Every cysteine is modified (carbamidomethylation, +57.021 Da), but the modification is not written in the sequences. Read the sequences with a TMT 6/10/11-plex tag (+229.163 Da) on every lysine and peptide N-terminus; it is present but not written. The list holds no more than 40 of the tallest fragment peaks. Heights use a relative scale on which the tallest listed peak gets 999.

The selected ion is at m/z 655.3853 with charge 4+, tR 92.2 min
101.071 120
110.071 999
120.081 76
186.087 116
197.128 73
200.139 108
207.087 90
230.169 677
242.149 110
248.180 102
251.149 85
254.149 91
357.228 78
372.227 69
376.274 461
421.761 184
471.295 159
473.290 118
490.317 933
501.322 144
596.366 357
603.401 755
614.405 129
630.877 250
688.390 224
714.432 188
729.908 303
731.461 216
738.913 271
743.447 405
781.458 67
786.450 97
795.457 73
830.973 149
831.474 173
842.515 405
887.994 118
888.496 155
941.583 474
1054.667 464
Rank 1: TGLIEVVLHS[-18.0106]DTIANIQLNK
Probability: 0.85
Modifications: dehydration on S10 | Theoretical neutral mass: 2617.5209 Da | Share of listed intensity explained: 90% | Backbone bonds with an ion: 17 of 19 | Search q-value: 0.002 | Residues whose order the peaks leave open: T1-L3
Peak labels:
101.071 120 imm. Q
110.071 999 imm. H
120.081 76 n/a
186.087 116 internal AN
197.128 73 n/a
200.139 108 n/a
207.087 90 internal HS[-18.0106]
230.169 677 tag ion
242.149 110 internal IQ
248.180 102 n/a
251.149 85 internal LH
254.149 91 n/a
357.228 78 n/a
372.227 69 n/a
376.274 461 y1
421.761 184 n/a
471.295 159 n/a
473.290 118 y2-NH3
490.317 933 y2
501.322 144 b3
596.366 357 b9++
603.401 755 y3
614.405 129 b4
630.877 250 b10++
688.390 224 b11++
714.432 188 y4-NH3
729.908 303 b12-H2O++
731.461 216 y4
738.913 271 b12++
743.447 405 b5
781.458 67 n/a
786.450 97 b13-H2O++
795.457 73 b13++
830.973 149 b14++
831.474 173 b14++ 13C
842.515 405 b6
887.994 118 b15++
888.496 155 b15++ 13C
941.583 474 b7
1054.667 464 b8

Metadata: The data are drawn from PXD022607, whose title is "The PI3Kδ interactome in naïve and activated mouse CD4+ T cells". The material is from Mus musculus. The sample: material: CD4+ T cell blasts; extract: streptavidin affinity purification; mixed: p110δ-AviTag vs control pull-down, unstimulated vs TCR-stimulated. The proteins had been digested by trypsin. MS2 spectra: HCD, acquired on Q Exactive Plus.